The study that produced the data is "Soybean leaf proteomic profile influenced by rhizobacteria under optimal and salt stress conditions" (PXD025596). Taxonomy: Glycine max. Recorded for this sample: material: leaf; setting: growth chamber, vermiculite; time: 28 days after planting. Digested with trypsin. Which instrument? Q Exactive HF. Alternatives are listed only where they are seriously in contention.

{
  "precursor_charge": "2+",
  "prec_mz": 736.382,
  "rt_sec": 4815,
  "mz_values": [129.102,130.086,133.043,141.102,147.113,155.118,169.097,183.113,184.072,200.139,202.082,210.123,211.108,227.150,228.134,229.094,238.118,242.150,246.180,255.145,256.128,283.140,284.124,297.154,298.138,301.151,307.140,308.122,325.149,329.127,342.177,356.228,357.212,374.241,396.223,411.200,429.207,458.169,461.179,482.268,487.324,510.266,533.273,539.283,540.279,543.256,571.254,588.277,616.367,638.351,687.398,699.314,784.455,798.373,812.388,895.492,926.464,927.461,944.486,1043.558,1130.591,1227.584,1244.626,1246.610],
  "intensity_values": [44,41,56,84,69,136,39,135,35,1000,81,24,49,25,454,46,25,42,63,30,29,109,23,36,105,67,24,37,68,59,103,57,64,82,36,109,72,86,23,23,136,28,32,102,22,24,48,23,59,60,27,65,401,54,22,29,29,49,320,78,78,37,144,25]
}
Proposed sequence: NINSVC(+57.02)PAELQVK
Assignment confidence: almost certain, 99%
Modified residues: carbamidomethylation on C6
Theoretical neutral mass: 1470.7501 Da
Intensity explained: 83%
Measured neutral mass: 1470.749 Da
Residues the ladder does not order: N1-I2
Fragment annotation:
y1	147.113
y2	246.180
y3	374.241
y4	487.324
y5	616.367
y6	687.398
y7	784.455
y8	944.486
y9	1043.558
y10	1130.591
y11	1244.626
b2	228.134
b3	342.177
b4	429.207
y1-H2O	129.102
y1-NH3	130.086
y3-H2O	356.228
y3-NH3	357.212
y8-H2O	926.464
y8-NH3	927.461
y11-NH3	1227.584
b2-H2O	210.123
b2-NH3	211.108
b3-NH3	325.149
b4-H2O	411.200
b5-H2O	510.266
a2	200.139
int PA-CO	141.102
int PA	169.097
int NS-H2O	184.072
int NS	202.082
int LQ	242.150
int NSV-H2O	283.140
int PAE	298.138
int NSV	301.151
int C(+57.02)PA	329.127
int C(+57.02)PAE	458.169
int NSVC(+57.02)	461.179
int PAELQ	539.283
int PAELQV	638.351
immonium C(cam)	133.043